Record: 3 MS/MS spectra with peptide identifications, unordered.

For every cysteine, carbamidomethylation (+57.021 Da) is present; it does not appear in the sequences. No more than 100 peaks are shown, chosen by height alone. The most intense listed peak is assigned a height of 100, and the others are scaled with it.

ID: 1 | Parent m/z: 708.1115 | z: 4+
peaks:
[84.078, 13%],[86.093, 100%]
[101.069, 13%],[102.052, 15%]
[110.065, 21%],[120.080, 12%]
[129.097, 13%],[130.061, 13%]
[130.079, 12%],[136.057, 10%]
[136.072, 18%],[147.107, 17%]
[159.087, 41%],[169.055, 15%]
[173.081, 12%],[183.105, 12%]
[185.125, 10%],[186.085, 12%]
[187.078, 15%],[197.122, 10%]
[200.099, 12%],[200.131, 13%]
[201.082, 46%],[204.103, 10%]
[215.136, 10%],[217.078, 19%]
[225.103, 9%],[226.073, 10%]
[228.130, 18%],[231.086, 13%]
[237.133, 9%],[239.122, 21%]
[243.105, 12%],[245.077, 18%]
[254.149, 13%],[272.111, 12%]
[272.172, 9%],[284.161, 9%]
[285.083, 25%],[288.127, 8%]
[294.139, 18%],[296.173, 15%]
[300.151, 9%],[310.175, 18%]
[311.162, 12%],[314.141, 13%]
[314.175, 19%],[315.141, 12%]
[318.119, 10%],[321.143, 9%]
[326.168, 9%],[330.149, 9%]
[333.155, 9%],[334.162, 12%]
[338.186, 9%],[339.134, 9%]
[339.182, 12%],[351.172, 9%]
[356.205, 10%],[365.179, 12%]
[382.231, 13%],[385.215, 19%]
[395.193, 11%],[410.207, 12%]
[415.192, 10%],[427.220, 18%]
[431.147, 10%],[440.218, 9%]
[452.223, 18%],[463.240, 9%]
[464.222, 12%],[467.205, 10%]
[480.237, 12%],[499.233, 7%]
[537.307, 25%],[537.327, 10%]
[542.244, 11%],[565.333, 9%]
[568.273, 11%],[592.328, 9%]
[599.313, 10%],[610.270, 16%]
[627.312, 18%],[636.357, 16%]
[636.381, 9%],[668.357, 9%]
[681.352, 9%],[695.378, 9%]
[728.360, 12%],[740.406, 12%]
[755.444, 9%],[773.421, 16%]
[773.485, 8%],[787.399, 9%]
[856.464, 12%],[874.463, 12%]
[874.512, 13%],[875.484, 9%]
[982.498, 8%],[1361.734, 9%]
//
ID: AEIAQNLWDEIGQGSTEITHVNLYK
How sure: 90%
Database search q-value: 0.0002
Explained peaks:
  310.175 y2+
  537.307 y4+
  636.381 y5+
  773.421 y6+
  874.463 y7+
  1361.734 y12+
  681.352 y12++
  314.175 b3+
  385.215 b4+
  627.312 b6+
  740.406 b7+
  856.464 y7-H2O+
  599.313 a6+

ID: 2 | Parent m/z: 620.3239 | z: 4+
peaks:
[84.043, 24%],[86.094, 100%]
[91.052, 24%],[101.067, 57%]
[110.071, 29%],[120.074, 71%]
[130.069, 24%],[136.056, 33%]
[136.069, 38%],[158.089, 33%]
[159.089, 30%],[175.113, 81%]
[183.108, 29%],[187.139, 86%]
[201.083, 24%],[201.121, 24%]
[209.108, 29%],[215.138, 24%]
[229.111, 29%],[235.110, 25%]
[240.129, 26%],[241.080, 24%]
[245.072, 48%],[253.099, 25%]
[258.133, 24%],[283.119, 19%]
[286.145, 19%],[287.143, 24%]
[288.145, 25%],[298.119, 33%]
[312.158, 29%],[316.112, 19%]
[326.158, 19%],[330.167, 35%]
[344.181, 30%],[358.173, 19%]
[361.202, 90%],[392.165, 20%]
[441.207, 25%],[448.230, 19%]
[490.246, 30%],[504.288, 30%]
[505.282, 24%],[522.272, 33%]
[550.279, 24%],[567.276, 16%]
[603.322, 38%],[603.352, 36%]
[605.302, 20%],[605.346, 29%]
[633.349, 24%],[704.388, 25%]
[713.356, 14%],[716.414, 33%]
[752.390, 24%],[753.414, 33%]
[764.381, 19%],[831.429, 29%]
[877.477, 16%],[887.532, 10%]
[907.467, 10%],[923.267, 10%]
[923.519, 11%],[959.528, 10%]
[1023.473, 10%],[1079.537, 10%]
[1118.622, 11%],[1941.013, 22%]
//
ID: TLDEILGNAHGLVDAGADIIEWR
How sure: 90%
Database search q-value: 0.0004
Taxon: Klebsiella pneumoniae
Explained peaks:
  361.202 y2+
  490.246 y3+
  603.322 y4+
  716.414 y5+
  831.429 y6+
  215.138 b2+
  330.167 b3+
  312.158 b3-H2O+
  441.207 b4-H2O+
  86.094 L/I immonium
  110.071 H immonium

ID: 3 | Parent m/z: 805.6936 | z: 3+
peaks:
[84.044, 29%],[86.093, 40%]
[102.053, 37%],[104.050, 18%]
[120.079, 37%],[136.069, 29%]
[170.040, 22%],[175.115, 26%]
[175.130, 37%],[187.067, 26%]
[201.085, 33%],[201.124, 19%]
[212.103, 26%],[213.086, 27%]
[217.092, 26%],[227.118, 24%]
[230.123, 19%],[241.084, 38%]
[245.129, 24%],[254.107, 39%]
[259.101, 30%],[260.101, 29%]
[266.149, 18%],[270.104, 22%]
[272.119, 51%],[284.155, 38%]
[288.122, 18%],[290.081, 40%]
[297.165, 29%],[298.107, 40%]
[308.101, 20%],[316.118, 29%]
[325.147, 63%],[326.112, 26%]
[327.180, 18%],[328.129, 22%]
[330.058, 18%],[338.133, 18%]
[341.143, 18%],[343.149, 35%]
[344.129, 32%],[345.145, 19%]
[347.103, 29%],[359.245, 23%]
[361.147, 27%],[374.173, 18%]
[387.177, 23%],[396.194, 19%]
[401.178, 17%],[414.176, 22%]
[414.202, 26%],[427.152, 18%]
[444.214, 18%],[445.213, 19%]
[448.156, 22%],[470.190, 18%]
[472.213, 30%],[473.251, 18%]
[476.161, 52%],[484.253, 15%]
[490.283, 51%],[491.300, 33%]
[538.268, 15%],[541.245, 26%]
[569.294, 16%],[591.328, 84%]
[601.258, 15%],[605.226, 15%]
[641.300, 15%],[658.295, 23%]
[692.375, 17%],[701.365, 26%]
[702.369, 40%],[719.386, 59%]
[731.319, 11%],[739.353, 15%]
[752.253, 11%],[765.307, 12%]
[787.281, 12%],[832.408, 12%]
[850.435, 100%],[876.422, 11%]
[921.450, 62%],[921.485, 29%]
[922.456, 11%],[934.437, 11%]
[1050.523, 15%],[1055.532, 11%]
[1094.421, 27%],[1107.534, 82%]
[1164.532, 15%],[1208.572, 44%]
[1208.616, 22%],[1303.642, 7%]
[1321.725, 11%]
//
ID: EAAAFCEGEEITGEAMQTMLAR
How sure: 99%
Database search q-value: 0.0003
Explained peaks:
  359.245 y3+
  490.283 y4+
  591.328 y5+
  719.386 y6+
  850.435 y7+
  921.450 y8+
  1050.523 y9+
  1107.534 y10+
  1208.572 y11+
  201.085 b2+
  272.119 b3+
  1094.421 b10+
  473.251 y4-NH3+
  701.365 y6-H2O+
  702.369 y6-NH3+
  832.408 y7-H2O+
  1303.642 y12-H2O+
  325.147 b4-H2O+
  472.213 b5-H2O+
  102.053 a1+
  288.122 int(TGE)
  347.103 int(CEG)
  84.044 E-H2O immonium
  120.079 F immonium
  922.456 y8+ iso1

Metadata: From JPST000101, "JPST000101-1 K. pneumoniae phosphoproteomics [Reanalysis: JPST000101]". The sample analysed here came from Klebsiella pneumoniae. Phosphoproteomics of bacteria using a phosphopeptide enrichment protocol designed to identify over 1000 phosphopeptides from a single bacterial sample, used to define serine/threonine phosphorylation motifs. Digestion: trypsin. Instrument used: TripleTOF 5600.